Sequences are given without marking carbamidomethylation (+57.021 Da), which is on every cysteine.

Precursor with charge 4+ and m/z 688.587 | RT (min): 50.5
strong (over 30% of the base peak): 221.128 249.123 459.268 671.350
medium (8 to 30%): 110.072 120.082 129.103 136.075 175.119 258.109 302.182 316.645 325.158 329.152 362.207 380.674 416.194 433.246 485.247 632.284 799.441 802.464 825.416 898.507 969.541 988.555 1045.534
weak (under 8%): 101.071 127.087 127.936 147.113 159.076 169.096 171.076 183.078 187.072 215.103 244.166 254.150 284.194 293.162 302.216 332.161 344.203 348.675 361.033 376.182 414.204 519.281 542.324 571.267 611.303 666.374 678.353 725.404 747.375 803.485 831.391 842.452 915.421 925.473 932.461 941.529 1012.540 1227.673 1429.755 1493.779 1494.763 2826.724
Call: ARGEAM(ox)QAAADAVDSGM(ox)VSVIGLDKEK (90%)
Modified residues: oxidation on M6 and oxidation on M17
Chemical formula: C112H191N33O43S2
Matched intensity: 24%
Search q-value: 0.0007
Neutral mass: 2750.319 Da
Labelled peaks:
- 129.10: y1-H2O
- 316.65: b6(2+)
- 380.67: b7(2+)
- 632.28: b6
- 988.56: y9
- 802.46: y7
- 416.19: b8(2+)
- 485.25: b5
- 147.11: y1
- 414.20: b4
- 925.47: y18(2+)
- 747.38: y14(2+)
- 1429.76: y14-CH4SO
- 519.28: y4
- 1493.78: y14
- 101.07: imm. Q
- 831.39: b8
- 571.27: b12-H2O(2+)

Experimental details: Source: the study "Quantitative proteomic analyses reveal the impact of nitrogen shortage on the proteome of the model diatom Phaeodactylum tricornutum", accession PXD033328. The sample was obtained from Phaeodactylum tricornutum. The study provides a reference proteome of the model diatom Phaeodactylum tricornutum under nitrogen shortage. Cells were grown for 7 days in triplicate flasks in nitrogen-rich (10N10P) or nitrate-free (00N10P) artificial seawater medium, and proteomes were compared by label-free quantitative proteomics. Sample details: strain: Pt1 CCMP2561; material: cells; time: 7 days. Proteins were digested with trypsin. The measurements used Q Exactive HF as the mass spectrometer and HCD for fragmentation.